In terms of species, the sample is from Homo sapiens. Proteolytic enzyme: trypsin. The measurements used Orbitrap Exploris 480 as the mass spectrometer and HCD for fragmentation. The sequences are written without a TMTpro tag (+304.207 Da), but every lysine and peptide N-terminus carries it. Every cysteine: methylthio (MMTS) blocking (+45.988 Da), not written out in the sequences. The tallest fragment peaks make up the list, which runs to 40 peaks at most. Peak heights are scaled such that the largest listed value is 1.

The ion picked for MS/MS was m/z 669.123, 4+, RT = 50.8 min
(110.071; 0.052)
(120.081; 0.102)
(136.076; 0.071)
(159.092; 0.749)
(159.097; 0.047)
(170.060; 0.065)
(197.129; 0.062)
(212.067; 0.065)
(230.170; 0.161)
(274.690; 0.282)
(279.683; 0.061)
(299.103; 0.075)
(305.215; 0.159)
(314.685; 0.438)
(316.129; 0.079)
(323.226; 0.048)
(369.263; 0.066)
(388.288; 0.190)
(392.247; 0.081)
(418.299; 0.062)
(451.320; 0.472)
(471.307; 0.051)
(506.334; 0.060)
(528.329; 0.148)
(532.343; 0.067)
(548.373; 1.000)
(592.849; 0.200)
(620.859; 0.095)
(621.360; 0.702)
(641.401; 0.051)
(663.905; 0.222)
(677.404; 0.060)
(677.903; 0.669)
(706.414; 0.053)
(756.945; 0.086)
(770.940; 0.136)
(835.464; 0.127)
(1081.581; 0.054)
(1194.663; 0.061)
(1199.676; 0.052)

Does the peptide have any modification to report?
No.

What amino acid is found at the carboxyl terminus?
K (lysine).

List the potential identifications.
1. KGFNEGLWEIDNNPK | 99%

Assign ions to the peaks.
- y2+, 548.373
- imm W, 159.092
- b6++, 621.360
- b7++, 677.903
- y1+, 451.320
- y2++, 274.690
- b5++, 592.849
- whole tag, 305.215
- b4++, 528.329
- b8++, 770.940
- b9++, 835.464
- imm F, 120.081
- internal WE, 316.129
- b1++, 369.263
- b3++, 471.307

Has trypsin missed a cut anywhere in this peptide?
1, after K1.